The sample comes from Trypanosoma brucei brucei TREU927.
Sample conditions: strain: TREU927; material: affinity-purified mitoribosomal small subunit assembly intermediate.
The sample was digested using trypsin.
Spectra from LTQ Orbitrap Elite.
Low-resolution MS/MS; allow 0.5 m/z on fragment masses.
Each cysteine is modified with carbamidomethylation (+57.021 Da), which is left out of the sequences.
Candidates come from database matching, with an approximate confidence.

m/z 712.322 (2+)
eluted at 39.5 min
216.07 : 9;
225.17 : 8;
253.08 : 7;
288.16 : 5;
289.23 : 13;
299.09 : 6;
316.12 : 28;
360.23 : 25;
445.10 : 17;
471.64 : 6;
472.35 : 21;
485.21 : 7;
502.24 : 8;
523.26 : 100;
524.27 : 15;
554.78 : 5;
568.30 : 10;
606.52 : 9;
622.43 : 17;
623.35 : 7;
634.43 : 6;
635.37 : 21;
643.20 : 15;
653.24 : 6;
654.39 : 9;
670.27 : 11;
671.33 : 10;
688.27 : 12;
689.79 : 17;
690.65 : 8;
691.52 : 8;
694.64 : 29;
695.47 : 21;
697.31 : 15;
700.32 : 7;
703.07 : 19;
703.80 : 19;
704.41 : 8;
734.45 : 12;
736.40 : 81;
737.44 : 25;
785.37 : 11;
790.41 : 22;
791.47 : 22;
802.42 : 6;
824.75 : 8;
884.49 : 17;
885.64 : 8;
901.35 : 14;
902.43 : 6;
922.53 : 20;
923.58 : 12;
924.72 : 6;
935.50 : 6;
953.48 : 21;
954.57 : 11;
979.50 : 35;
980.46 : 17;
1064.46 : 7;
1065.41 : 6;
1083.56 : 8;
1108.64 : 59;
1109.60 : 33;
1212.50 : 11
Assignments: {"y2 +NR": 289.23, "y3 +A": 360.23, "y4 +Y": 523.26, "y5 +V": 622.43, "y6 +N": 736.40, "y7 +W": 922.53, "y8 +G": 979.50, "y9 +E": 1108.64, "y9^2+": 554.78, "b2 +WE": 316.12, "b3 +E": 445.10, "b4 +G": 502.24, "b5 +W": 688.27, "b6 +N": 802.42, "b7 +V": 901.35, "b8 +Y": 1064.46, "b2-NH3": 299.09, "b4-NH3": 485.21, "b5-H2O": 670.27, "b6-NH3": 785.37, "a2": 288.16, "y4 13C": 524.27, "y5 13C": 623.35, "y6 13C": 737.44, "b7 13C": 902.43, "y7 13C": 923.58, "y8 13C": 980.46, "b8 13C": 1065.41, "y9 13C": 1109.60}
Candidates, best first: {"WEEGWNVYANR": "99%"}
Modified residues: none
Molecular formula: C65H86N18O19
Calculated mass: 1422.6317 Da
Explained intensity: 58%
Bond coverage: 8 of 10
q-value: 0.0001
Protein: Pentacotripeptide-repeat region of PRORP domain-containing protein (Tb08.4A8.560, Q57UW6)
Position in protein: 227-237
Organism: Trypanosoma brucei